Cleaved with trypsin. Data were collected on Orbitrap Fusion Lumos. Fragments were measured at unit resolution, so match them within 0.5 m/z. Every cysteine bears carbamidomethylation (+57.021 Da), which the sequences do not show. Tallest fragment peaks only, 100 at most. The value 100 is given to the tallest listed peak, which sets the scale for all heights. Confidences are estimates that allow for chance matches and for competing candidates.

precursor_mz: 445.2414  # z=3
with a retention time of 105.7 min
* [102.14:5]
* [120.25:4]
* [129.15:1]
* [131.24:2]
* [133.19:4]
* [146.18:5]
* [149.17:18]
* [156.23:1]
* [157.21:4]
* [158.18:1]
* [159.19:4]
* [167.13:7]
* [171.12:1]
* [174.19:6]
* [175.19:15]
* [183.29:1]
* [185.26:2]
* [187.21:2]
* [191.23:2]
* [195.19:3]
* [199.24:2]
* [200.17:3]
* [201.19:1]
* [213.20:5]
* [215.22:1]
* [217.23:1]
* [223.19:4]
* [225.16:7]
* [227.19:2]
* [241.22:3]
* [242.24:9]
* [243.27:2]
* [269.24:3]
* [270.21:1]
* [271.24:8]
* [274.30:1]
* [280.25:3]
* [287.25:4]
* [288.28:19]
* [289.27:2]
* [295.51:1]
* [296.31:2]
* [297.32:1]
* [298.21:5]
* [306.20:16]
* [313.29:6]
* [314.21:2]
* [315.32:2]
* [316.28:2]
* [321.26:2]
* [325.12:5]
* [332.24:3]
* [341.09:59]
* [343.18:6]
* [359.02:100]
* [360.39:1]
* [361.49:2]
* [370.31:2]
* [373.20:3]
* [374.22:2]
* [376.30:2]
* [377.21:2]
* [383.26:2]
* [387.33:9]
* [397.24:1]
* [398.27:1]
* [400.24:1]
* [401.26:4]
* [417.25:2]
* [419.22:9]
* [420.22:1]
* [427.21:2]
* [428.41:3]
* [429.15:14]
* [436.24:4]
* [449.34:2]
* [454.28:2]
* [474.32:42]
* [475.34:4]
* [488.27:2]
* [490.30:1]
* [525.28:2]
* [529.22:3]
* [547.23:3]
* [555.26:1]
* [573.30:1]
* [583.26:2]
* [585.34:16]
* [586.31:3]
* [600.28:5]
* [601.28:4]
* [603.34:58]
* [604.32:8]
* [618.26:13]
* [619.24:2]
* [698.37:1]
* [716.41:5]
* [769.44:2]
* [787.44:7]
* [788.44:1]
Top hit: DW(+3.99)LQAIESVIR, 85%
Monoisotopic mass: 1332.7038 Da
Explained intensity: 53%
Bond coverage: 9 of 10
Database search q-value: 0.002
Measured neutral mass: 1332.702 Da
Peaks accounted for: y(6)++ (359.02) | y(5) (603.34) | y(4) (474.32) | y(2) (288.28) | b(2) (306.20) | y(5)-H2O (585.34) | y(1) (175.19) | b(5) (618.26) | b(3) (419.22) | y(3) (387.33) | y(2)-NH3 (271.24) | y(5) isotope (604.32) | y(7) (787.44) | y(6) (716.41) | y(4) isotope (475.34) | b(4) (547.23) | b(4)-H2O (529.22) | b(5) isotope (619.24) | b(3) isotope (420.22) | y(7) isotope (788.44)